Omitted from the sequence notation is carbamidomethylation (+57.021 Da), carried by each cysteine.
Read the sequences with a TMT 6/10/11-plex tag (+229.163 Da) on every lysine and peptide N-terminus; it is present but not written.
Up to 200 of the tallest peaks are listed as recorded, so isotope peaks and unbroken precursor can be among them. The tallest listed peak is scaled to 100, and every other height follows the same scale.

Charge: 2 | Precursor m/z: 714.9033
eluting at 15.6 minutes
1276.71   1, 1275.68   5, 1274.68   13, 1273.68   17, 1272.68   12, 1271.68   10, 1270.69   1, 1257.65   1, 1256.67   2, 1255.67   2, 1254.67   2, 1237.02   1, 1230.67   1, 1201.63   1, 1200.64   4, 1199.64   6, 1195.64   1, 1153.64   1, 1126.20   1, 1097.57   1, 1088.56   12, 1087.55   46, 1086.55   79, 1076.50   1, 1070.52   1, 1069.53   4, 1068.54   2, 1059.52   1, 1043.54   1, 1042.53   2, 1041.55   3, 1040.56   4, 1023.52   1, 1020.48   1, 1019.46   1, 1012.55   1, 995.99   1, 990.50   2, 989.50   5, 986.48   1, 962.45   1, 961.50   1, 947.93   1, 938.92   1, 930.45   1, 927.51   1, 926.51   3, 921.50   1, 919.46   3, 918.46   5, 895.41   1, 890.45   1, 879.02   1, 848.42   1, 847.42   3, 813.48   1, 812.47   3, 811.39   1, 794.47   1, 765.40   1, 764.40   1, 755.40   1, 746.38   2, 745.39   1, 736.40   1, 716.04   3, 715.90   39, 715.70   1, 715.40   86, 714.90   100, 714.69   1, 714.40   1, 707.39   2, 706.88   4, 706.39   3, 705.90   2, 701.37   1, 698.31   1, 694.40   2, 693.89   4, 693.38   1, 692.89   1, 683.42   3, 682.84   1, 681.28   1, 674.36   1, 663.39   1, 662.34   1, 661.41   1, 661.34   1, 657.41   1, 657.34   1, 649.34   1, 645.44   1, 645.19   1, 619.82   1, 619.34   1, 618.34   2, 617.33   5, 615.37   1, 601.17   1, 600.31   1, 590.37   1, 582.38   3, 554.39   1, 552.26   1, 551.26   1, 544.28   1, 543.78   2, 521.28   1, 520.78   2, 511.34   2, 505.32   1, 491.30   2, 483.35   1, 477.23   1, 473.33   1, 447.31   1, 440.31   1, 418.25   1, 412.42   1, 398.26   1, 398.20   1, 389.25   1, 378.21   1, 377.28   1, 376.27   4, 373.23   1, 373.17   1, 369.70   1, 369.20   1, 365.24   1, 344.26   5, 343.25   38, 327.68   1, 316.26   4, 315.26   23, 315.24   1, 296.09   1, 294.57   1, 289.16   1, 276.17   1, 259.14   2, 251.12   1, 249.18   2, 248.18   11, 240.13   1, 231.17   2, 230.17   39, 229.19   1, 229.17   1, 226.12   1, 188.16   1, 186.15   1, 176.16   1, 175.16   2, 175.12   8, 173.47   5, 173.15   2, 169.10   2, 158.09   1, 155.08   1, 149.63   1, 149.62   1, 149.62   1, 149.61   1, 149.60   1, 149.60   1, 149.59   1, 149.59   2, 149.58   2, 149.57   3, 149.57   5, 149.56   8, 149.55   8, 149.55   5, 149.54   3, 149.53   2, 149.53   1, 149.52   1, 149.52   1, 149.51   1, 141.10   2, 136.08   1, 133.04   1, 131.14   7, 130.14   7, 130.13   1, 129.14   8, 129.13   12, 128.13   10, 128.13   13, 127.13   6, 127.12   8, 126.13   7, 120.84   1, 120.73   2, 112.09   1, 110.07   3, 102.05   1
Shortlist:
1. LPAATENNITR (99%)
Mods: only the fixed ones
Error: -1.0 ppm
Cleavages seen: 10 of 10
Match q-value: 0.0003
Protein match: Non-specific serine/threonine protein kinase (CTHT_0029300, G0S842)
Position in protein: 3432-3442
Stretches of unproven order: none
Peak labels: imm E 102.05; imm R-NH3 112.09; tag reporter 126.13; tag reporter 127.12; tag reporter 127.13; tag reporter 128.13; tag reporter 128.13; tag reporter 129.13; tag reporter 129.14; tag reporter 130.13; tag reporter 130.14; tag reporter 131.14; internal-PA-CO 141.10; y1-NH3 158.09; internal-PA 169.10; y1 175.12; cleaved tag 230.17; cleaved tag iso1 231.17; internal-PAA 240.13; y2-NH3 259.14; y2 276.17; a1 315.26; a1 iso1 316.26; b1 343.25; b1 iso1 344.26; internal-AATE 373.17; y3 389.25; b2 440.31; a3 483.35; b3 511.34; y10²⁺ 543.78; y10²⁺ iso1 544.28; a4 554.39; b4 582.38; y5-NH3 600.31; y5 617.33; y5 iso1 618.34; y5 iso2 619.34; b5 683.42; parent-H2O²⁺ 705.90; parent-NH3²⁺ 706.39; parent²⁺ 714.90; parent²⁺ iso1 715.40; parent²⁺ iso2 715.90; y6 746.38; b6 812.47; b6 iso1 813.48; y7 847.42; y7 iso1 848.42; y8 918.46; y8 iso1 919.46; b7 926.51; b7 iso1 927.51; y9 989.50; y9 iso1 990.50; a8 1012.55; b8-NH3 1023.52; b8 1040.56; b8 iso1 1041.55; y10-H2O 1068.54; y10-NH3 1069.53; y10 1086.55; y10 iso1 1087.55; y10 iso2 1088.56; b9 1153.64

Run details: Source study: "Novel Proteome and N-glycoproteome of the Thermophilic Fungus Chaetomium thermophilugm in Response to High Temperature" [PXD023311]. Source organism: Thermochaetoides thermophila. Recorded for this sample: strain: CGMCC 3.17990; material: mycelium; medium: CCM medium; time: 3 days growth; temperature: 30, 50 and 55 °C mixed in one TMT set; fraction: 6. enzyme=trypsin. Spectra were recorded on Q Exactive Plus using HCD fragmentation.